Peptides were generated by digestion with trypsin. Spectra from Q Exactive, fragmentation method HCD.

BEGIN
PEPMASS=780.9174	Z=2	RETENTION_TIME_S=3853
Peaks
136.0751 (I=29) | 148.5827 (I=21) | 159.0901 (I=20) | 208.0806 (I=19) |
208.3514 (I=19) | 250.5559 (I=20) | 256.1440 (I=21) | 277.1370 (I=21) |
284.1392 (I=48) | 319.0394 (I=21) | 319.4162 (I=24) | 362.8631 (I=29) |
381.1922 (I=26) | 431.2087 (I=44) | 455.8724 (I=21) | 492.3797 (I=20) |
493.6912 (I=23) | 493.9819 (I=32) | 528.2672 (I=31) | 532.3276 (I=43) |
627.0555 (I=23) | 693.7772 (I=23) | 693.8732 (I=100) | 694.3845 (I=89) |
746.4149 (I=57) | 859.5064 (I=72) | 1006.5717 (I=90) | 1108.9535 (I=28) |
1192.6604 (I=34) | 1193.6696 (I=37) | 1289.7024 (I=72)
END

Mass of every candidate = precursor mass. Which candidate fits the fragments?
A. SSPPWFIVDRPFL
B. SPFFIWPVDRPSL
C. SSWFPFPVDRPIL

A fits best.

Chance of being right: 99%
Assigned peaks:
- 159.0901: imm. W
- 256.1440: internal PW-CO
- 284.1392: internal PW
- 381.1922: internal PPW
- 431.2087: internal PWF
- 532.3276: y4
- 693.8732: y11^2+
- 746.4149: y6
- 859.5064: y7
- 1006.5717: y8
- 1192.6604: y9
- 1193.6696: y9 iso1
- 1289.7024: y10